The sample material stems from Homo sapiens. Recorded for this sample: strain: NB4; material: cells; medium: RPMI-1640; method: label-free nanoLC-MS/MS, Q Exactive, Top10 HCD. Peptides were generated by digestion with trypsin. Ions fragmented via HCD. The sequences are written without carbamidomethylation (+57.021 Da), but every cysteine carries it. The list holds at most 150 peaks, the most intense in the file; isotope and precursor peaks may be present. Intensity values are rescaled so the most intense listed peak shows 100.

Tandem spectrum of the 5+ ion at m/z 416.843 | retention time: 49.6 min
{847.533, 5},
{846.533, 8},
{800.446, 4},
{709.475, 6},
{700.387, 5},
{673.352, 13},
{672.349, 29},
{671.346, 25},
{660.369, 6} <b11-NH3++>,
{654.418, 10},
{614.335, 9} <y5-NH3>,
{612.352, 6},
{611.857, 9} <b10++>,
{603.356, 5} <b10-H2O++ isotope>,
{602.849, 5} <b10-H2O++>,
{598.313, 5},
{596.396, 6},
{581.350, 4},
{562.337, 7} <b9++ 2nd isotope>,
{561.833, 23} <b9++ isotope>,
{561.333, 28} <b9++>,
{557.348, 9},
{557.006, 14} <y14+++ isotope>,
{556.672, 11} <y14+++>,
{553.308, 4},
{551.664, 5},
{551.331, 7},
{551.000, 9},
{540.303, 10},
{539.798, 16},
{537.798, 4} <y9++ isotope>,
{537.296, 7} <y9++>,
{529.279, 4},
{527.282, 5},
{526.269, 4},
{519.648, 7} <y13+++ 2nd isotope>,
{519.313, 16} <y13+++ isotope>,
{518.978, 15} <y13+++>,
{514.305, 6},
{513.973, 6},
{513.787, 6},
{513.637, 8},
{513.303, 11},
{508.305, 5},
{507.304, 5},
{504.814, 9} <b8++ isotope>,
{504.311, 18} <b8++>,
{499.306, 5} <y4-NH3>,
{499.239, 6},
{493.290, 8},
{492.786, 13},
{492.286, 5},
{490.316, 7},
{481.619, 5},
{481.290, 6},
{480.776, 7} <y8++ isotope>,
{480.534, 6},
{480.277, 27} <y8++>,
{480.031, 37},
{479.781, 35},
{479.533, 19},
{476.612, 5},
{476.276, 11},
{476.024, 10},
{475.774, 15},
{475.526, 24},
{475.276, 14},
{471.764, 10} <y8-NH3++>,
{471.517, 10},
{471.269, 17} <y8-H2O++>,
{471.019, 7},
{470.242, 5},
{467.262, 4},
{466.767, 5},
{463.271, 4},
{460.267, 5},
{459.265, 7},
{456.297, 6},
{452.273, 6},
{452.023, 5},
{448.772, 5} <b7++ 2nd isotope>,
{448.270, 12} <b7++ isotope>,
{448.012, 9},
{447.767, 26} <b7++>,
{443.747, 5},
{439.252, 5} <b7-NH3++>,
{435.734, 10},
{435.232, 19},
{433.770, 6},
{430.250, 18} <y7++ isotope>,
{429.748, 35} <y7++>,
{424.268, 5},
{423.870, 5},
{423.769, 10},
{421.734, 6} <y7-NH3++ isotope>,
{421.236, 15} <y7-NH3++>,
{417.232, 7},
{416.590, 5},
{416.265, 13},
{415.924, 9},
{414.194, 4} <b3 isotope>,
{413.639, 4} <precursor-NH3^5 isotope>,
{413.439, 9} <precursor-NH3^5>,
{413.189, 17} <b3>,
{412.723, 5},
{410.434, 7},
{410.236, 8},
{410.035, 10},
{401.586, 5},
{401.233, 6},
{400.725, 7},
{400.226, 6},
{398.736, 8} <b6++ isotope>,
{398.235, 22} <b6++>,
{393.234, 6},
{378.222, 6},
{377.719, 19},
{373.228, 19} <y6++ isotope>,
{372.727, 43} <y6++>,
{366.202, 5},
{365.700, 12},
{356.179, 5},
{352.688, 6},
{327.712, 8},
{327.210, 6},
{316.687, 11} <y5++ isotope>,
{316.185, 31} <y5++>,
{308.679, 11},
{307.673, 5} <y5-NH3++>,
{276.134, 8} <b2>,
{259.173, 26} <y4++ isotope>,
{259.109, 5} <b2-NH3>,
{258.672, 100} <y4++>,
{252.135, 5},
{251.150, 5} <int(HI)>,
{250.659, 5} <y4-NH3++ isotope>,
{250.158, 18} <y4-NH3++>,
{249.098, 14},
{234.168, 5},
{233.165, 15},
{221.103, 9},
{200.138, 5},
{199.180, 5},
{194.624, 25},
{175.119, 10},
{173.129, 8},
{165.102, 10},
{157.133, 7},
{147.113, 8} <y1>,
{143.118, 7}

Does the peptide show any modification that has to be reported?
None to report.

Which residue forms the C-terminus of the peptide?
Residue: lysine (K).

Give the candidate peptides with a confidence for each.
FQHILRVLNTNIDGRRK [0.99]

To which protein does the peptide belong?
Small ribosomal subunit protein uS13 (RPS18, P62269), residues 9 to 25.

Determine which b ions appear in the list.
b2, b3, b6, b7, b8, b9 and b10.

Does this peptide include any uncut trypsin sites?
Count: 3. Location: after R6, R15 and R16.